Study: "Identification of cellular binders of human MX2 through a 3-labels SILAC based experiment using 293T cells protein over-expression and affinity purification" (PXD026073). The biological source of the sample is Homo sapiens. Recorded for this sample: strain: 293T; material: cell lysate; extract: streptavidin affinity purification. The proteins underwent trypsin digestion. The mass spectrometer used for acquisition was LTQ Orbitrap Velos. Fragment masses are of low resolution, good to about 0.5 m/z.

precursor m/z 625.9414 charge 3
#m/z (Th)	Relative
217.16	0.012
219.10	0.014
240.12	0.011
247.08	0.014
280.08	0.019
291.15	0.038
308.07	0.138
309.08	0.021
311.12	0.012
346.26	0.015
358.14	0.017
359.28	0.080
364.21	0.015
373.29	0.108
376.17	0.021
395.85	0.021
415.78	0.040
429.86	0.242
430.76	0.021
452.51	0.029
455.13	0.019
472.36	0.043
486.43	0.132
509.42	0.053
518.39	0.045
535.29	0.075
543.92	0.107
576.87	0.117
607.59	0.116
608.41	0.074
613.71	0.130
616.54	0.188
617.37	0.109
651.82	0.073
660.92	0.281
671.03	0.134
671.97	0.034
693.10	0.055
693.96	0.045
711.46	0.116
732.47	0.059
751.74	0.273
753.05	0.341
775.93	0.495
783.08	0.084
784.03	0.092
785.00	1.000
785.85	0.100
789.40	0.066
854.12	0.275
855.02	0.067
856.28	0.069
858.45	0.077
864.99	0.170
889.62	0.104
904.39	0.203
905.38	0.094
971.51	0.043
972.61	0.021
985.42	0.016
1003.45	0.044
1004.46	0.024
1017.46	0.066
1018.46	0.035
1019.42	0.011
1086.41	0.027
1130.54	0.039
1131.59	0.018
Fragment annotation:
y8 985.42
y9 +T 1086.41
y9++ 543.92
y11++ +PH 660.92
y12++ +T 711.46
y13++ +F 785.00
y14++ +C[Carbamidomethyl] 864.99
b2 +FC[Carbamidomethyl] 308.07
b3 +F 455.13
b6++ +TPH 395.85
b13++ 784.03
y11-H2O++ 651.82
y13-H2O++ 775.93
Hits:
  FC[Carbamidomethyl]FTPHTEEGC[Carbamidomethyl]LSER[Label:13C(6)] | 99%
Modified residues: carbamidomethylation on C2, carbamidomethylation on C11 and a heavy SILAC label on R15
Elemental formula: C73[13C]6H116N22O27S2
Calculated monoisotopic mass: 1874.8023 Da
Mass error: +0.0 ppm
Cleavages seen: 7 of 14
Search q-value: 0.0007
Protein: Fatty acid synthase (FASN, P49327)
Protein positions: 1117-1131
Neutral mass: 1874.802 Da